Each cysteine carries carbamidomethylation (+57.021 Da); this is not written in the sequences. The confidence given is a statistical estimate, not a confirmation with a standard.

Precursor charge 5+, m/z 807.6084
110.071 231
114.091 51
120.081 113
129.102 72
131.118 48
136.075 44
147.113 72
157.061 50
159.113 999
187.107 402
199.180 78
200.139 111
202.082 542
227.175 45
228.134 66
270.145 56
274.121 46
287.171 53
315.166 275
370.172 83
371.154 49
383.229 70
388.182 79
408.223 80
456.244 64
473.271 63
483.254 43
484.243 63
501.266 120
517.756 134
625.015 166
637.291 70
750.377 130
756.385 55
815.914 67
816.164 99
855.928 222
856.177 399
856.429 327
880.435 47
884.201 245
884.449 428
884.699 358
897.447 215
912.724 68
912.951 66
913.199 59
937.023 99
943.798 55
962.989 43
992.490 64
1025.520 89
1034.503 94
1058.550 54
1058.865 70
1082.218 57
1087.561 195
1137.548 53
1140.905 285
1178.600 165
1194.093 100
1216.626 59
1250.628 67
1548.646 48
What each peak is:
imm. H: 110.071
imm. F: 120.081
y1-H2O: 129.102
imm. Y: 136.075
y1: 147.113
a2: 159.113
b2: 187.107
int II-CO: 199.180
int NI-CO: 200.139
int SN: 202.082
int II: 227.175
int NI: 228.134
int IC: 274.121
int SNI: 315.166
b4-H2O: 370.172
b4-NH3: 371.154
b4: 388.182
y3: 408.223
a5: 473.271
b5-H2O: 483.254
b5-NH3: 484.243
b5: 501.266
y8(2+): 517.756
y15(3+): 625.015
y5: 637.291
y6: 750.377
y7: 897.447
y15(2+): 937.023
y24(3+): 992.490
y25(3+): 1025.520
y8: 1034.503
y26(3+): 1058.550
y27(3+): 1087.561
y28(3+): 1140.905
y29(3+): 1178.600
Best match: SVSNIICSVVFGSRFDYDDERLLTIIHFINDNFK
Estimated confidence: highly likely
Mods: only the fixed ones
Mass error: +0.3 ppm
Matched intensity: 62%
Bond coverage: 15 of 33
From protein: Cytochrome P450 2F2 (Cyp2f2, P33267)
Protein's organism: Mus musculus
Precursor neutral mass: 4033.006 Da

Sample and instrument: The sample originates from Mus musculus. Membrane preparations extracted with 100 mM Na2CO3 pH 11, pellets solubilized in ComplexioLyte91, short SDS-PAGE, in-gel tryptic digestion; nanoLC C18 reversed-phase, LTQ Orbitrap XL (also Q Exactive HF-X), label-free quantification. The sample: genotype: wild type; material: lung; extract: integral membrane fraction (carbonate-extracted); time: adult. Digestion: trypsin.